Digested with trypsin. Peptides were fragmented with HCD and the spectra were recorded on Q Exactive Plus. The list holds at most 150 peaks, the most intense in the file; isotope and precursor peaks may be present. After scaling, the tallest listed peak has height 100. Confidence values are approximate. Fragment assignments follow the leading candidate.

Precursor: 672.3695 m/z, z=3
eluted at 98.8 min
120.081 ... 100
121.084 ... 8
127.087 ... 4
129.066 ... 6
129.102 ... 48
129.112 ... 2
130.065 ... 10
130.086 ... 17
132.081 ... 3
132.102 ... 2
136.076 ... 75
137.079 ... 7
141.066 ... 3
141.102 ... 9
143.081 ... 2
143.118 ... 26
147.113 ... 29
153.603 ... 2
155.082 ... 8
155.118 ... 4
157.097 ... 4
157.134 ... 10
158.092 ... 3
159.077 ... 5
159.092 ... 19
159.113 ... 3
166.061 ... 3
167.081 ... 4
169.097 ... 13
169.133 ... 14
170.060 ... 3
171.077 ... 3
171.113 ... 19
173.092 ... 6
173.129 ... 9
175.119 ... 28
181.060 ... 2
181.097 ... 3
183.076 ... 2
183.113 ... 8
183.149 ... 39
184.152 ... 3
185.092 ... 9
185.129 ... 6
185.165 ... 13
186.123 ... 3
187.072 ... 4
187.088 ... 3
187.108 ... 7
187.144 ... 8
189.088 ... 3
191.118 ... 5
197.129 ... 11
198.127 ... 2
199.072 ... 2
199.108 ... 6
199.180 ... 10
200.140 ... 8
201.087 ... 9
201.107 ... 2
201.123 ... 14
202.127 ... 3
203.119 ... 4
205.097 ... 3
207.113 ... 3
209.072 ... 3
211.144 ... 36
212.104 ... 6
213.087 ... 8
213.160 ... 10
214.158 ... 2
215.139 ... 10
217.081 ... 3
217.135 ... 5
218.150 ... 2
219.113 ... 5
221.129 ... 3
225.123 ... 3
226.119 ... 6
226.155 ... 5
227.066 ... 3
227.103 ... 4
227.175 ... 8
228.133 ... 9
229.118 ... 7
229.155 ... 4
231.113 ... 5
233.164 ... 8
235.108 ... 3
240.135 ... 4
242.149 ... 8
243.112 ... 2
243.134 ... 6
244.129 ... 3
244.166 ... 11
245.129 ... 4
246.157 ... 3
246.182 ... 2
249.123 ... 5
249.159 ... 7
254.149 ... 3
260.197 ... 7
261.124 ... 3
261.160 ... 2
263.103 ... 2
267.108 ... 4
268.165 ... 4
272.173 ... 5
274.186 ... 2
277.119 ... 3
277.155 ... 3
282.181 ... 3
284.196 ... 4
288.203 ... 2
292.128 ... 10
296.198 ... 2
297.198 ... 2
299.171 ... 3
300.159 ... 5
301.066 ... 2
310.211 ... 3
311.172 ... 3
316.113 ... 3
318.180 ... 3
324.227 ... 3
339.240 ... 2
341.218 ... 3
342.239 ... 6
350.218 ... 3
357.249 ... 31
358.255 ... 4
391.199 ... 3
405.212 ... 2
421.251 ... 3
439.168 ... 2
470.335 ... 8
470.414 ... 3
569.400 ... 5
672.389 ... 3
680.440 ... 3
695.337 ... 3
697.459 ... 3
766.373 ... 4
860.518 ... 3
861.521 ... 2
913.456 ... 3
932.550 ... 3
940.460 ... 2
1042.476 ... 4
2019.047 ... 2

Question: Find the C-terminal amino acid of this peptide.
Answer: K = lysine.

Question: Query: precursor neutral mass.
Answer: 2014.087 Da, found by subtracting 1.00728 from the m/z and multiplying the difference by 3.

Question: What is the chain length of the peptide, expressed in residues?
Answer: Residues: 17.

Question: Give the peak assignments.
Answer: imm(F) = 120.081, imm(F) isotope = 121.084, y(1)-H2O = 129.102, y(1)-NH3 = 130.086, imm(Y) = 136.076, imm(Y) isotope = 137.079, y(1) = 147.113, a(2) = 185.165, b(2) = 213.160, b(4)++ = 240.135, y(2) = 260.197, int. VLP = 310.211, int. LPL = 324.227, y(3)-H2O = 339.240, int. QVL = 341.218, b(3) = 350.218, y(3) = 357.249, y(3) isotope = 358.255, int. YQV = 391.199, int. LYQ = 405.212, y(4) = 470.335, y(5) = 569.400, y(6)-NH3 = 680.440, b(6) = 695.337, y(6) = 697.459, b(7) = 766.373, y(7) = 860.518, y(7) isotope = 861.521, b(9) = 1042.476

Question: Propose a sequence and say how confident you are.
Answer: LVHETDAFELYQVLPLK 99%

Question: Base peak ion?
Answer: m/z: 120.081 | Ion: imm(F) | Description: the immonium ion of phenylalanine

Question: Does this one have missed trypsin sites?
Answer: Count: 0.

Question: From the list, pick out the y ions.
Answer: y1, y2, y3, y4, y5, y6 and y7.

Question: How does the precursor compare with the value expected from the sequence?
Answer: m/z calculated: 672.3665. Resulting error: +4.5 ppm.